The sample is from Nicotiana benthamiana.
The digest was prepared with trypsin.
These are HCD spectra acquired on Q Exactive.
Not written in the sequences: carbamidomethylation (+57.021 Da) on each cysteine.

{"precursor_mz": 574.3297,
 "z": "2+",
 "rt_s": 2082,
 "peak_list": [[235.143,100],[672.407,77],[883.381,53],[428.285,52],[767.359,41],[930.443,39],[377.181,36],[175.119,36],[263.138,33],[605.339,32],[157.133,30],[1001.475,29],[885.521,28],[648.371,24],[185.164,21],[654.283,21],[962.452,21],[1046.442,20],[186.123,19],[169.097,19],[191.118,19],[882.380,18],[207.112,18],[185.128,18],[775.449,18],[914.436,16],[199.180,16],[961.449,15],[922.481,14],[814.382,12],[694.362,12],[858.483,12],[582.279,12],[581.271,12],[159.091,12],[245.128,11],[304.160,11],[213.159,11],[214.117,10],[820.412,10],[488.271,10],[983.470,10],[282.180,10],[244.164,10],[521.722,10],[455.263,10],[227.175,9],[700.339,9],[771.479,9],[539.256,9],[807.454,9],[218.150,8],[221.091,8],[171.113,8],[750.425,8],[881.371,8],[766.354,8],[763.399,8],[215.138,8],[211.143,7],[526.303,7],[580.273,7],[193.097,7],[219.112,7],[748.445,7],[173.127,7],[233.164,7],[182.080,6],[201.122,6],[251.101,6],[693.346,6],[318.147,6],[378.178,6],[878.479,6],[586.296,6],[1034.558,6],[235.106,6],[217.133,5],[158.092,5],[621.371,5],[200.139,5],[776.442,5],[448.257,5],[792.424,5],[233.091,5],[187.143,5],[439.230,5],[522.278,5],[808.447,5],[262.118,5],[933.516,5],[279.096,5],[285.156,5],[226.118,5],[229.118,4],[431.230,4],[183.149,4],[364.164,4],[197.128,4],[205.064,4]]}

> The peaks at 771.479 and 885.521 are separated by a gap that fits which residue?
Delta = 114.042; match: asparagine (N) (residue mass 114.043).

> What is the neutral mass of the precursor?
Neutral mass: 1146.645 Da; formula: (m/z − 1.00728) × 2.

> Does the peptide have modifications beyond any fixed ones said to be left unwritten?
No, none to report.

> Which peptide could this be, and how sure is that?
1. YVNVPFPIAK, probability 0.98

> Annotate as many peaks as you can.
m/z 235.14: a2
m/z 672.41: y6
m/z 428.29: y4
m/z 377.18: b3
m/z 263.14: b2
m/z 885.52: y8
m/z 245.13: b2-H2O
m/z 282.18: internal PIA
m/z 455.26: internal PFPI
m/z 771.48: y7
m/z 218.15: y2
m/z 526.30: internal PFPIA
m/z 201.12: y2-NH3
m/z 200.14: y2-H2O

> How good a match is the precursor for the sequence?
Calculated m/z: 574.3291; error: +1.0 ppm.

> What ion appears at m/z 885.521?
It is y8 at m/z 885.521: the last 8 residues (NVPFPIAK), charge 1+.

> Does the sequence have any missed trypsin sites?
None were missed.

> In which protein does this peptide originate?
NADH dehydrogenase [ubiquinone] 1 alpha subcomplex subunit 9, mitochondrial-like (LOC104215773, A0A1U7VQ10, Nicotiana sylvestris), residues 302 to 311; the same sequence is also encoded elsewhere (other genes: 2).